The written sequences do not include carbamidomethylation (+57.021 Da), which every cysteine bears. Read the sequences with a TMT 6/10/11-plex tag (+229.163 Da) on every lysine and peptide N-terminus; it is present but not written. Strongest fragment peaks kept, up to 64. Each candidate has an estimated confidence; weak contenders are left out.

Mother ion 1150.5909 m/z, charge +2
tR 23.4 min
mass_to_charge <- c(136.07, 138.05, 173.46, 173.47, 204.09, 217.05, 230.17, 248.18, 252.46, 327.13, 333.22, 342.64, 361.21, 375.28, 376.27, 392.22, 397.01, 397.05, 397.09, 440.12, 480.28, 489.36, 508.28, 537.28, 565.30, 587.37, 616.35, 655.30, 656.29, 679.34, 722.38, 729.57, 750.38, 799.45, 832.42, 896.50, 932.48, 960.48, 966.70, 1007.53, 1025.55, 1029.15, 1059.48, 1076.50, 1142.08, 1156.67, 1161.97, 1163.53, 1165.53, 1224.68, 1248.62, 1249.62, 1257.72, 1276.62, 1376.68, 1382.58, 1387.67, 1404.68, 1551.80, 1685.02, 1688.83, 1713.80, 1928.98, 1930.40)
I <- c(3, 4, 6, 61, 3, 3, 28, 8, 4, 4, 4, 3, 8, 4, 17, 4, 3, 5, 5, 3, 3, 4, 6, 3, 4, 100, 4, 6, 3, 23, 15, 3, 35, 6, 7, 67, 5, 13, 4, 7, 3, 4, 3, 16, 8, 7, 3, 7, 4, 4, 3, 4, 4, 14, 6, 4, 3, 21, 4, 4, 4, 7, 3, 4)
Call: MFGNAPGGDSIQPPDPNK (prob. 0.99)
Modified residues: only the fixed ones
Calculated monoisotopic mass: 2299.1673 Da
Error: -0.0 ppm
Share of listed intensity explained: 65%
Bonds covered: 12 of 17
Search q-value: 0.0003
Taxon: Chaetomium thermophilum
Residues whose order the peaks leave open: P6-D9, P14-D15, P16-N17
Identified fragments: 230.17 [cleaved tag], 327.13 [int. DPN], 333.22 [a1+], 361.21 [b1+], 376.27 [y1+], 480.28 [a2+], 508.28 [b2+], 565.30 [b3+], 587.37 [y3+], 679.34 [b4+], 722.38 [a5+], 750.38 [b5+], 799.45 [y5+], 896.50 [y6+], 1007.53 [y7-NH3+], 1059.48 [b9-NH3+], 1076.50 [b9+], 1142.08 [p-NH3++], 1163.53 [b10+], 1224.68 [y9+], 1248.62 [a11+], 1276.62 [b11+], 1376.68 [a12+], 1387.67 [b12-NH3+], 1404.68 [b12+], 1713.80 [b15+]

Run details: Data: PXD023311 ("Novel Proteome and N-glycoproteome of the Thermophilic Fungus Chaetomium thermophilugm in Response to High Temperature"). The sample under study is from Thermochaetoides thermophila. Experimental condition: strain: CGMCC 3.17990; material: mycelium; medium: CCM medium; time: 3 days growth; temperature: 30, 50 and 55 °C mixed in one TMT set; fraction: 1. Proteins were subjected to digestion with trypsin. Acquisition: HCD on Q Exactive Plus.